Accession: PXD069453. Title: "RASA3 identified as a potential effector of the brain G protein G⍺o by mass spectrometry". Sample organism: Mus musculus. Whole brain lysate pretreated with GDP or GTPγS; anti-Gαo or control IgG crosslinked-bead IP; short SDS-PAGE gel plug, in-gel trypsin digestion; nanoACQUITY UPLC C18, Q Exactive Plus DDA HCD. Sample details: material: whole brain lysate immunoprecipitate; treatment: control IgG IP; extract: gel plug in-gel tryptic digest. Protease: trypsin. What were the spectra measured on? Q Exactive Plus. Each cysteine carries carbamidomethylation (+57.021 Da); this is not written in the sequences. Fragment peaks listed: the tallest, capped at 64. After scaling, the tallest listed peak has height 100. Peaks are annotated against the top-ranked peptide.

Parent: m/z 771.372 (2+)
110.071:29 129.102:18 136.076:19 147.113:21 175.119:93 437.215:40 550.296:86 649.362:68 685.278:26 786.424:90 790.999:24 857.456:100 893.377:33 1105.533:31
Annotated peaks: y1 175.12, y3 437.22, y4 550.30, y5 649.36, y6 786.42, y7 857.46, b6 685.28, b8 893.38, b10 1105.53, imm(H) 110.07
Best hit: (-17.03)-QETTNQAHVLFDR, 0.99
PTMs: cyclisation to pyroglutamate on the N-terminus | Elemental formula: C66H100N20O23 | Matched intensity: 88% | Cleavages seen: 6 of 12 | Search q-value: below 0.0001 | Protein match: [F-actin]-monooxygenase MICAL3 (Mical3, Q8CJ19) | Stretches of unproven order: Q1-Q6, F11-D12